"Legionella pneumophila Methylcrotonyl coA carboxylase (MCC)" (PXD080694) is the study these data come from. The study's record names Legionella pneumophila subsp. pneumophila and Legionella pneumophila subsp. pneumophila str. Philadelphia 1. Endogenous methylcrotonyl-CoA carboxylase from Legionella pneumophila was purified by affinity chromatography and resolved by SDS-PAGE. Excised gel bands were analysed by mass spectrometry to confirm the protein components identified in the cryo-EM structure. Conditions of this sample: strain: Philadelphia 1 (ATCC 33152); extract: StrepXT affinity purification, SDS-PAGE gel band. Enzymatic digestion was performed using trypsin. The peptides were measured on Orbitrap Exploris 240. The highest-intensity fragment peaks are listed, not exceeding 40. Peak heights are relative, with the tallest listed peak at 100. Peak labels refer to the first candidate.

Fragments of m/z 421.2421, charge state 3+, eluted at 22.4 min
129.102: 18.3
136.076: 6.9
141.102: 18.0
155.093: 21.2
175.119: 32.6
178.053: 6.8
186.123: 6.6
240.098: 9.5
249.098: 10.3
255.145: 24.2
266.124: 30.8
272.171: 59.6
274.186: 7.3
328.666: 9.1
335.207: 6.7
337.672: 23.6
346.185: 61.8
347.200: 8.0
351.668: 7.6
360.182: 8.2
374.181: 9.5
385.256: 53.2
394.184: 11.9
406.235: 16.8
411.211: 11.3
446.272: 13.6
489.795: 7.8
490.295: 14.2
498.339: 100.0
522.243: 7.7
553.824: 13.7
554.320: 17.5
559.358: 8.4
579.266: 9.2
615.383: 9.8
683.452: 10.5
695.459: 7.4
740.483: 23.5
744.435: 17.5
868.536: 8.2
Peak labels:
175.12,y1
272.17,y2
385.26,y3
498.34,y4
683.45,y5
740.48,y6
868.54,y7
266.12,b2
394.18,b3
522.24,b4
579.27,b5
255.15,y2-NH3
554.32,y9-NH3(2+)
249.10,b2-NH3
374.18,b6-NH3(2+)
Likeliest peptide: HQQQGK(+57.02)LLPR (prob. 90%)
Mods: carbamidomethylation on K6
Formula: C54H92N20O15
Calculated mass: 1260.7051 Da
Mass error: -0.5 ppm
Intensity explained: 55%
Bond coverage: 8 of 9
Observed mass: 1260.704 Da
Residues whose order the peaks leave open: H1-Q2